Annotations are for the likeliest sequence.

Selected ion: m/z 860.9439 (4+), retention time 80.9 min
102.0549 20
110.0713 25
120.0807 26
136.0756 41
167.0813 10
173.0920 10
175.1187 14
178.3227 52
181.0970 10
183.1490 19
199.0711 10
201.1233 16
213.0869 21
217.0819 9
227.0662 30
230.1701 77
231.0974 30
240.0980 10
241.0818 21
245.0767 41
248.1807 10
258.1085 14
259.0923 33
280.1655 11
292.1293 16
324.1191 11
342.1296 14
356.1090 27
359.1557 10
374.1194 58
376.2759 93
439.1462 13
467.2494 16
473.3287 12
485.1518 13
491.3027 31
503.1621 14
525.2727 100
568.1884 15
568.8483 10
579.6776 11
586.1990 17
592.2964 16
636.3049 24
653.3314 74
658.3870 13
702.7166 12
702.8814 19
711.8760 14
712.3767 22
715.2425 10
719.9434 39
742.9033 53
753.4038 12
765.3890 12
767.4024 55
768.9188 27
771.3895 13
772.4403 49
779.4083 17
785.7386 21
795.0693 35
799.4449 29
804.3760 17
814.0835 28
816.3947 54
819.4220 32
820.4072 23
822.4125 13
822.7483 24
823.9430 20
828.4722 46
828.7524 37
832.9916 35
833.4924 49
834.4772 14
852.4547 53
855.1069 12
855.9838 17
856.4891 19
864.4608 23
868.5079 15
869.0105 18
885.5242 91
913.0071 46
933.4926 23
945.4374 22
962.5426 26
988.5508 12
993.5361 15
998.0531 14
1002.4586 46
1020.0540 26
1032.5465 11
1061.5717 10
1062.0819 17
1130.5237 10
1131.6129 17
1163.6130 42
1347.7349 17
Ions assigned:
102.05 → immonium E
110.07 → immonium H
136.08 → immonium Y
230.17 → whole tag
376.28 → y1
525.27 → y2
636.30 → y3-NH3
653.33 → y3
742.90 → b11++
765.39 → y18+++
799.44 → b12++
816.39 → y4
820.41 → b5
855.98 → b13++
856.49 → b13++ M+1
913.01 → b14++
933.49 → b6
945.44 → y5
962.54 → b15++
1002.46 → y6
1020.05 → b16++
1061.57 → b17-H2O++
1062.08 → b17-H2O++ M+1
1163.61 → b19++
1347.73 → b10
Peptide candidates:
1. [TMT6plex]-IM[Oxidation]SENLLTSIHILNVDTADIGEYQC[Methylthio]K[TMT6plex] 99%
Formula: C143[13C]8H248N34[15N]2O48S3
Source protein: Titin (Ttn, A2ASS6)
Species: Mus musculus
Precursor neutral mass: 3439.746 Da

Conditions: Derived from Mus musculus. The sample: strain: C57BL/6J; material: quadriceps muscle; extract: TiO2 phosphopeptide enrichment (acetyl-lysine flow-through); sex: male; mixed groups: young, aged, aged + Corylin, pooled reference. Proteins were cut into peptides with trypsin. MS used: Orbitrap Fusion Lumos.